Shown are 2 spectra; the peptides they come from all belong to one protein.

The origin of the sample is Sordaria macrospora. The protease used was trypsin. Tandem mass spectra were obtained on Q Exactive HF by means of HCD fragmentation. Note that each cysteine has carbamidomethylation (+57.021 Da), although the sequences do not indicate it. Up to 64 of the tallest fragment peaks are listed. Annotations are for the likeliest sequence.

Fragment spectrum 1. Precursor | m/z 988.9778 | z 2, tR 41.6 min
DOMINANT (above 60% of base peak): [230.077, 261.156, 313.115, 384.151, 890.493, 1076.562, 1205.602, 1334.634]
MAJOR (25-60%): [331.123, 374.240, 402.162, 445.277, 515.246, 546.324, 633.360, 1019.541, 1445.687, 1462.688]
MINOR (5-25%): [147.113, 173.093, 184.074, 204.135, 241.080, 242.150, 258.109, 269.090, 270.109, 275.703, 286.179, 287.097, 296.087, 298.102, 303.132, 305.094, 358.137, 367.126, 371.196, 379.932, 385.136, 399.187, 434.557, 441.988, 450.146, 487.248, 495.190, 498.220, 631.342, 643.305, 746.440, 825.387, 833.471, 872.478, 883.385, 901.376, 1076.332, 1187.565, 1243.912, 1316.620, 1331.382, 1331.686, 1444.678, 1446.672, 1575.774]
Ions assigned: y1 +K at 147.11, y2 +G at 204.14, y3 +G at 261.16, y4 +L at 374.24, y5 +A at 445.28, y6 +T at 546.32, y7 +S at 633.36, y8 +L at 746.44, y9 +S at 833.47, y10 +G at 890.49, y11 +E at 1019.54, y12 +G at 1076.56, y13 +E at 1205.60, y14 +E at 1334.63, y15 +Q at 1462.69, y16 +L at 1575.77, b2 +ND at 230.08, b3 +T at 331.12, b4 +A at 402.16, b5 +L at 515.25, b6 +Q at 643.31, y10-H2O at 872.48, y14-H2O at 1316.62, y15-H2O at 1444.68, y15-NH3 at 1445.69, b3-H2O at 313.12, b4-H2O at 384.15, b4-NH3 at 385.14, b5-NH3 at 498.22, b8-H2O at 883.39, a3 at 303.13, a5 at 487.25, internal-TA at 173.09, internal-LQ at 242.15, internal-QE at 258.11
First choice: NDTALQEEGEGSLSTALGGK
Probability correct: 0.99

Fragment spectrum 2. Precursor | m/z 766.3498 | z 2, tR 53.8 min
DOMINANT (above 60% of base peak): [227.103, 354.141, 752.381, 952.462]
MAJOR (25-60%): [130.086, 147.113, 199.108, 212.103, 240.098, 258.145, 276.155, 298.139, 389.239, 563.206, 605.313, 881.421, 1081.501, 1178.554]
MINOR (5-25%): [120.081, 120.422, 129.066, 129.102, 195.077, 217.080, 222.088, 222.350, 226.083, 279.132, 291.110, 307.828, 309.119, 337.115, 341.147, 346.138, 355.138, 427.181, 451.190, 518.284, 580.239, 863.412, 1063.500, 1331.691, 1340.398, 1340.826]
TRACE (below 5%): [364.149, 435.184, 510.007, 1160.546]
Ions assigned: y1 +K at 147.11, y2 +E at 276.16, y3 +L at 389.24, y4 +E at 518.28, y5 +S at 605.31, y6 +F at 752.38, y7 +E at 881.42, y8 +A at 952.46, y9 +E at 1081.50, y10 +P at 1178.55, b2 +[Gln->pyro-Glu]-QQ at 240.10, b3 +N at 354.14, b4 +P at 451.19, b5 +E at 580.24, y1-H2O at 129.10, y1-NH3 at 130.09, y2-H2O at 258.15, y7-H2O at 863.41, y9-H2O at 1063.50, y10-H2O at 1160.55, b2-H2O at 222.09, b3-NH3 at 337.12, b5-NH3 at 563.21, a2 at 212.10, internal-PE-CO at 199.11, internal-SE at 217.08, internal-PE at 227.10, internal-PEA at 298.14, internal-NPE at 341.15, internal-EFS-H2O at 346.14, internal-EFS at 364.15, internal-PEAE at 427.18, internal-AEFS at 435.18, immonium F at 120.08
First choice: [Gln->pyro-Glu]-QQNPEAEFSELEK
Probability correct: 0.99

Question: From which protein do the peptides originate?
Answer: cysteine--tRNA ligase (SMACR_03362, A0A8S8ZV43).

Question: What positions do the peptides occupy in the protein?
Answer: NDTALQEEGEGSLSTALGGK (337-356), QQNPEAEFSELEK (666-678).

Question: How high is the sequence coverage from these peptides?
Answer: 4%, that is 33 of 856 residues.